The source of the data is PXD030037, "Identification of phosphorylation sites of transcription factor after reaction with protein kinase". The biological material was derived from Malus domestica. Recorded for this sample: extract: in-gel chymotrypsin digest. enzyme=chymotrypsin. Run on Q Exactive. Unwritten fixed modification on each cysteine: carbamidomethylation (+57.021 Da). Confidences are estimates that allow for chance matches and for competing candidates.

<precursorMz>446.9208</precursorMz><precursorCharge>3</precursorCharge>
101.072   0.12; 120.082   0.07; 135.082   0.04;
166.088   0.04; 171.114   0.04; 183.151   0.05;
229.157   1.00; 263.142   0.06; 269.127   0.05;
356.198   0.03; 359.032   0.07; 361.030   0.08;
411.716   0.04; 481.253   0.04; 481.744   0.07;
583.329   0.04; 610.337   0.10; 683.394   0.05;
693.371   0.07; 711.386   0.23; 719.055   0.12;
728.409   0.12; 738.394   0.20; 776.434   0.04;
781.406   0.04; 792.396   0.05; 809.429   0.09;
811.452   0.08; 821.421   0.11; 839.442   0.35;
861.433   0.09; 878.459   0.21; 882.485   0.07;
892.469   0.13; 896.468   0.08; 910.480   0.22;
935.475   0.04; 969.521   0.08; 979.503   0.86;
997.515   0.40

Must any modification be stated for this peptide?
Nope.

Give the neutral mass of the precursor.
From (m/z − 1.00728) × 3 we get 1337.741 Da.

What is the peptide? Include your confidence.
TPDRLQQASLPL
How sure: near certain, 99%

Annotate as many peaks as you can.
- 229.157: y2
- 583.329: b5
- 711.386: b6
- 356.198: b6^2
- 839.442: b7
- 910.480: b8
- 997.515: b9
- 693.371: b6-18
- 821.421: b7-18
- 411.716: b7-17^2
- 892.469: b8-18
- 979.503: b9-18
- 171.114: a2
- 683.394: a6
- 811.452: a7
- 882.485: a8
- 969.521: a9
- 610.337: internal-PDRLQ
- 738.394: internal-PDRLQQ
- 101.072: Q immonium